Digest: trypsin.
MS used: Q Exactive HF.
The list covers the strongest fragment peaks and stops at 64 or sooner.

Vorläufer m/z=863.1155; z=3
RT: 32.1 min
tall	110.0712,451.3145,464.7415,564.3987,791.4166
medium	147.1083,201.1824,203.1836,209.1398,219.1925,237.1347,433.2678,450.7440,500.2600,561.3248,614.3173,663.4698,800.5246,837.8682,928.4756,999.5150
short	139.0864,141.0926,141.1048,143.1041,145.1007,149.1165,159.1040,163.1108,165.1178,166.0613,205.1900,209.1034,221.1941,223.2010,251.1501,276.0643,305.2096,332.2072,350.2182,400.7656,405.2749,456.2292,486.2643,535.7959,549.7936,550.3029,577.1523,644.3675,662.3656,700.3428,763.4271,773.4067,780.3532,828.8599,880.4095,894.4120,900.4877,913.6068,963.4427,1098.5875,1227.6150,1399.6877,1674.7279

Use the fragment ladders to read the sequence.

The precursor at m/z 863.1155 with charge 3+ has a neutral mass of 2586.325 Da.

y series | from C-terminus | start H2O + H+ (19.018):
y1 451.3145: +432.2967 = K(+304.21)
y2 564.3987: +113.0842 = L/I
y3 663.4698: +99.0711 = V
y4 800.5246: +137.0548 = H
y5 913.6068: +113.0822 = L/I
MH+ - last y ion: 1673.73 = a gap that this step does not resolve

Beginning at a proton (1.007), read the b ions from the N-terminus:
b1 433.2678: +432.2605 = Q with the terminal +304.21
b2 561.3248: +128.0570 = Q
b3 662.3656: +101.0408 = T
b4 791.4166: +129.0510 = E
b5 928.4756: +137.0590 = H
b6 999.5150: +71.0394 = A
b7 1098.5875: +99.0725 = V
b8 1227.6150: +129.0275 = E
b? 1674.7279: +447.1129 = a gap that this step does not resolve

Putting the steps together: (+304.21)-QQTEHAVE<447.1129>LHVLK(+304.21). This is not a full sequence. Read L as L or I.

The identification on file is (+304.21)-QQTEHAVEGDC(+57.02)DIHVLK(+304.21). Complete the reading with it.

- GDC(+57.02)D: calculated 447.106, observed 447.1129
The peptide's calculated mass is 2586.332 Da.

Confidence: 99%
Fragment ions:
110.0712  imm H
209.1034  int HA
209.1398  int HV-CO
237.1347  int HV
251.1501  int IH
276.0643  int DC(+57.02)
305.2096  whole tag
350.2182  int IHV
400.7656  y(4)²⁺
405.2749  a(1)
433.2678  b(1)
451.3145  y(1)
456.2292  b(5)-NH3²⁺
464.7415  b(5)²⁺
500.2600  b(6)²⁺
549.7936  b(7)²⁺
561.3248  b(2)
564.3987  y(2)
614.3173  b(8)²⁺
644.3675  b(3)-H2O
662.3656  b(3)
663.4698  y(3)
700.3428  b(10)²⁺
763.4271  a(4)
773.4067  b(4)-H2O
780.3532  b(11)²⁺
791.4166  b(4)
800.5246  y(4)
828.8599  b(12)-H2O²⁺
837.8682  b(12)²⁺
894.4120  b(13)²⁺
913.6068  y(5)
928.4756  b(5)
999.5150  b(6)
1098.5875  b(7)
1227.6150  b(8)
1399.6877  b(10)
1674.7279  b(12)